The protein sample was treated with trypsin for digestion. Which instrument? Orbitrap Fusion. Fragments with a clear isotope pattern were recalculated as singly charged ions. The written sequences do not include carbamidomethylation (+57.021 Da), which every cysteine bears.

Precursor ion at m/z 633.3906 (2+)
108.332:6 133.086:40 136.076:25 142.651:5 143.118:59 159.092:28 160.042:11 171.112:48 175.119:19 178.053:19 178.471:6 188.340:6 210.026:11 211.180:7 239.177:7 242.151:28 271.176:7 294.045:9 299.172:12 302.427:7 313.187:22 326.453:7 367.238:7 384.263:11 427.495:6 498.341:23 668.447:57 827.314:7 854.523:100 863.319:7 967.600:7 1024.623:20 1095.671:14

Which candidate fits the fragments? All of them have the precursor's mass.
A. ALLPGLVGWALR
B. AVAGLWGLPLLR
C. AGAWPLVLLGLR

Option B, AVAGLWGLPLLR.

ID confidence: almost certain
Peak assignments: {"y7": 854.523, "a2": 143.118, "y6": 668.447, "b2": 171.112, "b3": 242.151, "imm(W)": 159.092, "y4": 498.341, "y9": 1024.623, "y1": 175.119, "y10": 1095.671, "b4": 299.172, "y3-NH3": 384.263, "y2-NH3": 271.176, "y8": 967.600}